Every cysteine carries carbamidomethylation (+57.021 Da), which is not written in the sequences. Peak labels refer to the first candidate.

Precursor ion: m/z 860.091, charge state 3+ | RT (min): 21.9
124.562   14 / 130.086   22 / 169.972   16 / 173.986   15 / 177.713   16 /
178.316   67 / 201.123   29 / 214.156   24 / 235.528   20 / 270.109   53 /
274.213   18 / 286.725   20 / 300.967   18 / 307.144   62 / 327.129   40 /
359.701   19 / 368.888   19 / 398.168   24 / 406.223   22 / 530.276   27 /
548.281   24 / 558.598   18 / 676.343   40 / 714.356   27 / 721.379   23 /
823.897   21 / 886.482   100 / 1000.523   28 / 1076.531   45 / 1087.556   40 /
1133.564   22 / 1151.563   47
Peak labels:
* 130.086 = y1-NH3
* 201.123 = a2
* 270.109 = int(PGD)
* 307.144 = y2
* 327.129 = int(GPGD)
* 530.276 = y4-H2O
* 548.281 = y4
* 676.343 = y5
* 714.356 = y13++
* 721.379 = b6
* 886.482 = y7
* 1000.523 = y8
* 1076.531 = b10-H2O
* 1087.556 = y9
* 1133.564 = b11-H2O
* 1151.563 = b11
Top hit: EVIEHLNTSAGPGDASNPLQQICK 0.90
Modified residues: only the fixed ones
Formula: C108H176N32O39S
Monoisotopic mass: 2577.2493 Da
Share of listed intensity explained: 64%
Bonds covered: 8 of 23
Neutral mass: 2577.251 Da

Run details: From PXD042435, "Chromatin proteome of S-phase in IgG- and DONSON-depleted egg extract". Organism: Xenopus laevis. Conditions of this sample: material: egg extract replicating chromatin; fraction: band 07. Enzymatic digestion was performed using trypsin. Data were collected on Orbitrap Fusion Lumos.